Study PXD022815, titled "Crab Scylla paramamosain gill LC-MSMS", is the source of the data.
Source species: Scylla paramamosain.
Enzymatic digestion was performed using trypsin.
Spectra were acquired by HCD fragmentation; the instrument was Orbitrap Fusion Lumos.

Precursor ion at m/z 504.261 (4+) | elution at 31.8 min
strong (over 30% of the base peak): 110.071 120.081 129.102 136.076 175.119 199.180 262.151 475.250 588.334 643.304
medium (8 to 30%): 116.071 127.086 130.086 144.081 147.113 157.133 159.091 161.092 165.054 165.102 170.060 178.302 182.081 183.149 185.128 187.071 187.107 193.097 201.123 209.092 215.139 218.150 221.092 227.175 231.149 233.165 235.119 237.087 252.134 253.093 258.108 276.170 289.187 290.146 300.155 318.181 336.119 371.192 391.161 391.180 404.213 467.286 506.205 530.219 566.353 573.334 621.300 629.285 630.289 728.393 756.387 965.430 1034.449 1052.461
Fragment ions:
- 147.113: y1+ +K
- 218.150: y2+ +A
- 289.187: y3+ +A
- 404.213: y4+ +D
- 475.250: y5+ +A
- 588.334: y6+ +L
- 276.170: b2+ +KF
- 129.102: y1-H2O+
- 130.086: y1-NH3+
- 201.123: y2-NH3+
- 258.108: internal ADA
- 300.155: internal LAD
- 371.192: internal LADA
- 621.300: internal PITHGD
- 110.071: imm. H
- 120.081: imm. F
Plausible peptides:
  KFPITHGDASADSVLADAAK [probable, 90%]
Mods: none
Chemical formula: C88H140N24O30
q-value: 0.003
Residues the ladder does not order: K1-F2, P3-V14